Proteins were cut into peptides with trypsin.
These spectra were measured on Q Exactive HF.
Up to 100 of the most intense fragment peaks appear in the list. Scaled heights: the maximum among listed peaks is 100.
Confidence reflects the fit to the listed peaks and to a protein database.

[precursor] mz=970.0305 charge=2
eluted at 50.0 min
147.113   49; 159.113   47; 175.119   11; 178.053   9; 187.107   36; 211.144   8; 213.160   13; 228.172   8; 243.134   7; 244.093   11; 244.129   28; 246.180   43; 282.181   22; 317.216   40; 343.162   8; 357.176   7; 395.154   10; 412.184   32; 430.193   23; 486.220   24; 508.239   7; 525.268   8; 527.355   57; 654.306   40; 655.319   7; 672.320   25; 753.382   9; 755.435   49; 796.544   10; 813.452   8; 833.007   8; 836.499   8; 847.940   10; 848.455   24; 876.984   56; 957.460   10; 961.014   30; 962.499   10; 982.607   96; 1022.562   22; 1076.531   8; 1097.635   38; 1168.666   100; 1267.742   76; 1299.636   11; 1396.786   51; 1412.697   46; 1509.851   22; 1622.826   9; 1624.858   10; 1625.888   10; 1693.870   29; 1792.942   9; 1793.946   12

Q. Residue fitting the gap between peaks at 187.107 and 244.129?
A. A residue mass of 57.021, that of glycine (G), matches the observed gap of 57.022.

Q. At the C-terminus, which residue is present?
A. Lysine, i.e. K.

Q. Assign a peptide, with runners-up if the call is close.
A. SVGADVEIADGERLPLAVK, 0.99

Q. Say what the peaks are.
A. 147.11: y1 | 159.11: a2 | 187.11: b2 | 211.14: internal LP | 228.17: y2-H2O | 243.13: internal EI | 244.09: internal GAD | 244.13: b3 | 246.18: y2 | 282.18: internal PLA | 317.22: y3 | 343.16: internal VGAD | 357.18: internal IADG | 412.18: b5-H2O | 430.19: b5 | 527.36: y5 | 753.38: b8-H2O | 755.44: y14^2 | 796.54: y7 | 848.46: y16^2 | 876.98: y17^2 | 957.46: b10 | 961.01: parent-H2O^2 | 982.61: y9 | 1097.64: y10 | 1168.67: y11 | 1299.64: b13 | 1412.70: b14 | 1509.85: y14 | 1622.83: b16 | 1693.87: b17 | 1792.94: b18 | 1793.95: b18 isotope

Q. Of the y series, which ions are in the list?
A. y1, y2, y3, y5, y7, y9, y10, y11, y14, y16 and y17.

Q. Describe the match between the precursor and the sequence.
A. That is an error of +2.2 ppm, since the calculated m/z is 970.0284.

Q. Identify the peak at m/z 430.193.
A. m/z 430.193 represents b5, namely the first 5 residues (SVGAD), charge 1+.

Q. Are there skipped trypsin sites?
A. Missed sites: 1, after R13.